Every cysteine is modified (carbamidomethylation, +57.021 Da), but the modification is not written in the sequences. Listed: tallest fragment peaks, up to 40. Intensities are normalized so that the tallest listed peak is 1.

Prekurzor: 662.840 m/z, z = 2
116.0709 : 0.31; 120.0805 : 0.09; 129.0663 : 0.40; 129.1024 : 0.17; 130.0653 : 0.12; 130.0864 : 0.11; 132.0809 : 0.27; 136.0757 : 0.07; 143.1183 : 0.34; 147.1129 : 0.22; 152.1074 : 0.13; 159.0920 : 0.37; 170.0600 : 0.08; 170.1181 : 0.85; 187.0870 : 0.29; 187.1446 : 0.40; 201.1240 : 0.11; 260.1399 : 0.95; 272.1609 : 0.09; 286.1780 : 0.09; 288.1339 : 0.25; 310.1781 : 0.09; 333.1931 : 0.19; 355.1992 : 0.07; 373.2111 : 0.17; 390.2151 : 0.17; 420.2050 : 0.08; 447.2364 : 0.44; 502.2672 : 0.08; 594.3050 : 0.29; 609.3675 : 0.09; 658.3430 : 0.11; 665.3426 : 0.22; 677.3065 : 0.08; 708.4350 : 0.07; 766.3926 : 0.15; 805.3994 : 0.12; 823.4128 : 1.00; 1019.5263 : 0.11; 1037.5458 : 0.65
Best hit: TWK(+86.04)GTAFGGWK
Est. probability: 90%
Modified residues: hydroxyisobutyrylation on K3
Elemental formula: C64H89N15O16
Calculated monoisotopic mass: 1323.6612 Da
From protein: Alcohol dehydrogenase class-3 (Adh5, P28474)
Species: Mus musculus
Order taken from the database: T1-W2
Fragment assignments: 120.0805 F immonium; 129.1024 y1-H2O; 130.0864 y1-NH3; 147.1129 y1; 159.0920 W immonium; 260.1399 a2; 272.1609 internal-K(+86.04)G; 288.1339 b2; 333.1931 y2; 355.1992 internal-K(+86.04)GT-H2O; 373.2111 internal-K(+86.04)GT; 390.2151 y3; 447.2364 y4; 502.2672 b3; 594.3050 y5; 665.3426 y6; 766.3926 y7; 805.3994 y8-H2O; 823.4128 y8; 1019.5263 y9-H2O; 1037.5458 y9

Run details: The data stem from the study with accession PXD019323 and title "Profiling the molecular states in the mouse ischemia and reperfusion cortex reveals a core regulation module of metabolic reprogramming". The sample was obtained from Mus musculus. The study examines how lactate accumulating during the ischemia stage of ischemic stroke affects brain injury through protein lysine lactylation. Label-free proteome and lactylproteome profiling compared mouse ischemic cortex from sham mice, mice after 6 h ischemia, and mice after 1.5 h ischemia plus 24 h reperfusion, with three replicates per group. enzyme=trypsin. Instrument: Q Exactive Plus (fragmentation by HCD).